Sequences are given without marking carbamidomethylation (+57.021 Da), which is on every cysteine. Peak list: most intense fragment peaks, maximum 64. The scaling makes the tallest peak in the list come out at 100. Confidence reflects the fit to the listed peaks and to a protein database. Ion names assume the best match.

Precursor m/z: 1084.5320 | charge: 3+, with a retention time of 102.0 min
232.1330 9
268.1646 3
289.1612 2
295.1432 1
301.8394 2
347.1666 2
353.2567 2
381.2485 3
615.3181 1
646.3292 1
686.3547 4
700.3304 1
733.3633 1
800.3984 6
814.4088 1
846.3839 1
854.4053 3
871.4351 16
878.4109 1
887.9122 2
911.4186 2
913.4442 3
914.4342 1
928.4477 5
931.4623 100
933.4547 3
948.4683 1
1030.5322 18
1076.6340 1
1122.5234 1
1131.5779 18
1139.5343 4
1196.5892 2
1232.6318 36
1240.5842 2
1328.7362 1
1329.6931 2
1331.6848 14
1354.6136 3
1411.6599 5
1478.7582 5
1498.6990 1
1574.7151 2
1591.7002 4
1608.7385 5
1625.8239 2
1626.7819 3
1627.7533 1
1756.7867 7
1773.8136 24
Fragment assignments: 347.1666 is y3, 646.3292 is y5, 733.3633 is y6, 931.4623 is y8, 1030.5322 is y9, 1131.5779 is y10, 1232.6318 is y11, 1331.6848 is y12, 1478.7582 is y13, 1625.8239 is y14, 268.1646 is b3, 381.2485 is b4, 615.3181 is b6, 686.3547 is b7, 800.3984 is b8, 871.4351 is b9, 928.4477 is b10, 1139.5343 is b12, 1240.5842 is b13, 1411.6599 is b15, 1498.6990 is b16, 1773.8136 is b18, 913.4442 is y8-H2O, 914.4342 is y8-NH3, 854.4053 is b9-NH3, 911.4186 is b10-NH3, 1122.5234 is b12-NH3, 1608.7385 is b17-H2O, 1756.7867 is b18-NH3, 353.2567 is a4, 295.1432 is FF internal, 700.3304 is PTSWLD internal
Putative IDs:
1. PGLLSM(+15.99)ANAGPNTNGSQFFVTTVPTSWLDGR (confident, 99%)
Mods: oxidation on M6
Chemical formula: C143H219N39O46S
Theoretical neutral mass: 3250.5717 Da
Cleavages seen: 21 of 30
From protein: Peptidyl-prolyl cis-trans isomerase (SMACR_01404, A0A8S8ZUD7)
Protein positions: 150-180
Species: Sordaria macrospora
Observed mass: 3250.574 Da
Stretches of unproven order: P1-L3, S5-M6, P11-N12, N14-G15, P24-T25, W27-L28, D29-R31

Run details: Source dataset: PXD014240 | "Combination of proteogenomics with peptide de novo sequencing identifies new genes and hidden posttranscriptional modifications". Taxon: Sordaria macrospora. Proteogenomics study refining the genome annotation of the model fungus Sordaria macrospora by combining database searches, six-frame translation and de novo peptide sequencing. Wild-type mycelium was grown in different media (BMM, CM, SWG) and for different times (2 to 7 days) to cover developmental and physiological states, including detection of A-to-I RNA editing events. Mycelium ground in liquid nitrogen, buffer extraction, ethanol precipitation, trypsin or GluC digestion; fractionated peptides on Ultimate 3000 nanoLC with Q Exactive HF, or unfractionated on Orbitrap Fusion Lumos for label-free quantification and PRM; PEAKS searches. Sample conditions: strain: R19027 (wild type); genotype: wild type; genome: PRJNA391581; material: mycelium; time: 7 days; medium: BMM liquid medium; method: trypsin digestion, pH 8. Digest: trypsin.